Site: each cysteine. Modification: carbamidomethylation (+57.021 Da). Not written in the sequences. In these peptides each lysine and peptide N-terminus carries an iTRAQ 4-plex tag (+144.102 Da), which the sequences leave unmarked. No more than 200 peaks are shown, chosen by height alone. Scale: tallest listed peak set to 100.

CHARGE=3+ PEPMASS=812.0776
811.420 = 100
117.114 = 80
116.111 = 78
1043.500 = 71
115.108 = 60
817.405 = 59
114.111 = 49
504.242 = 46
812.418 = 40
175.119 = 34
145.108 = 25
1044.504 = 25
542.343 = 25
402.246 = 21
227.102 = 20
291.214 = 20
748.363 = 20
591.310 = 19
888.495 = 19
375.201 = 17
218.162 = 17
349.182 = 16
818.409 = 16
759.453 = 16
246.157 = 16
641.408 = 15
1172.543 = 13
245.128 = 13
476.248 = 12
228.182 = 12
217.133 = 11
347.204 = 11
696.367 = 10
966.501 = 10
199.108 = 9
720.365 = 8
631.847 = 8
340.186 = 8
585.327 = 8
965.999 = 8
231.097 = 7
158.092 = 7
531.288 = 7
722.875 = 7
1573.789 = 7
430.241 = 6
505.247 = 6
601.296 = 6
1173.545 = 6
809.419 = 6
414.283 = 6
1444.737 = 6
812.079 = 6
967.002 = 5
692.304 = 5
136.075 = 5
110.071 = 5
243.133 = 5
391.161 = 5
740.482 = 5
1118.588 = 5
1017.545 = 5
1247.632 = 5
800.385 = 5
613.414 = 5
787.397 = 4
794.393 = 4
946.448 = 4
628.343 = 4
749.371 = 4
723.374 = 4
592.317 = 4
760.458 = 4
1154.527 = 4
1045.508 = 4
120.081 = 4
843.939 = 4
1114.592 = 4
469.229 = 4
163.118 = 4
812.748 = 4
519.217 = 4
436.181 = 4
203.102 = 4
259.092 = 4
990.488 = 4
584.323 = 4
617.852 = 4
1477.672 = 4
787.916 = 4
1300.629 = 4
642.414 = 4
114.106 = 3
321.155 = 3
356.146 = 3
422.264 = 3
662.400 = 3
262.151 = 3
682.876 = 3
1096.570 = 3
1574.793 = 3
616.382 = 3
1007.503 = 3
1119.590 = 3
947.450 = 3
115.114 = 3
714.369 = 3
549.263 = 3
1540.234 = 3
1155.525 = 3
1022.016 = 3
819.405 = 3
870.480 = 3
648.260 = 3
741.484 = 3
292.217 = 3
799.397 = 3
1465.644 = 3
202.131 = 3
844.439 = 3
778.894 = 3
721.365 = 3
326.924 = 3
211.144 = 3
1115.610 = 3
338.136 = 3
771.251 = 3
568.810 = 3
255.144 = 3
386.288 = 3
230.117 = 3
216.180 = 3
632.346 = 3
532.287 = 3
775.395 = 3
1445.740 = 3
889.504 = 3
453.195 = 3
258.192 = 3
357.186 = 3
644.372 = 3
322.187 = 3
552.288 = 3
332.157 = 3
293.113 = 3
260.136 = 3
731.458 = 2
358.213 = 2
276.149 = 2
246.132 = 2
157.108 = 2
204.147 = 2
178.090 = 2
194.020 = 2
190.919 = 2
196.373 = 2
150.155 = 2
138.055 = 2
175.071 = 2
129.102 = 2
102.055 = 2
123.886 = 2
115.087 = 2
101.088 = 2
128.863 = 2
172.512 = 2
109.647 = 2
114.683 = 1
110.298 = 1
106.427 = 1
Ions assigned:
- immonium E, 102.055
- reporter, 114.106
- reporter, 114.111
- reporter, 115.108
- reporter, 115.114
- reporter, 116.111
- reporter, 117.114
- immonium F, 120.081
- tag ion, 145.108
- y1-H2O, 157.108
- y1-NH3, 158.092
- int SS, 175.071
- y1, 175.119
- int EP-CO, 199.108
- a1, 218.162
- int EP, 227.102
- int EE-CO, 231.097
- int IE, 243.133
- y2-NH3, 245.128
- y2-NH3 isotope, 246.132
- b1, 246.157
- int EE, 259.092
- y2, 262.151
- y3-NH3, 332.157
- int EEP-H2O, 338.136
- int PEL, 340.186
- a2, 347.204
- y3, 349.182
- int EEP, 356.146
- b2-H2O, 357.186
- int PFI, 358.213
- b2, 375.201
- int EK, 402.246
- int EPEP, 453.195
- int EPEL, 469.229
- a3, 476.248
- b3, 504.242
- b3 isotope, 505.247
- int EKE, 531.288
- int EKE isotope, 532.287
- y5, 591.310
- y5 isotope, 592.317
- b4, 601.296
- int EKEP, 628.343
- b8++, 631.847
- b8++ isotope, 632.346
- int IEKE, 644.372
- int FIEK, 662.400
- b9++, 696.367
- a5, 720.365
- a5 isotope, 721.365
- y11++, 722.875
- y11++ isotope, 723.374
- b5, 748.363
- b5 isotope, 749.371
- int PFIEK, 759.453
- int PFIEK isotope, 760.458
- y12++, 787.397
- y7-H2O, 799.397
- y7-NH3, 800.385
- b11++, 809.419
- precursor+++, 812.079
- y7, 817.405
- y7 isotope, 818.409
- y7 2nd isotope, 819.405
- y13++, 843.939
- y13++ isotope, 844.439
- int PFIEKE, 888.495
- int PFIEKE isotope, 889.504
- y8, 946.448
- y8 isotope, 947.450
- y15++, 965.999
- y15++ isotope, 966.501
- y15++ 2nd isotope, 967.002
- b7, 990.488
- y16-NH3++, 1022.016
- y9, 1043.500
- y9 isotope, 1044.504
- y9 2nd isotope, 1045.508
- y10-H2O, 1154.527
- y10-H2O isotope, 1155.525
- y10, 1172.543
- y10 isotope, 1173.545
- y11, 1444.737
- y11 isotope, 1445.740
- y12, 1573.789
- y12 isotope, 1574.793
Peptide: TEEPFIEKEPEPELESSR
Chance of being right: 0.99
Alternatives: none
Modifications: only the fixed ones; Calculated monoisotopic mass: 2433.2155 Da; Error: -1.9 ppm; Matched intensity: 69%; Bond coverage: 15 of 17; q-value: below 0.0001; Protein's organism: Mus musculus; Observed mass: 2433.211 Da; Order not fixed by the main ion series: P12-E13, L14-E15

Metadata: The sample was prepared from Mus musculus. Experimental condition: material: sperm; itraq mix: Cmtm4 knockout and wild type. Digest: trypsin. The mass spectrometer used for acquisition was Q Exactive.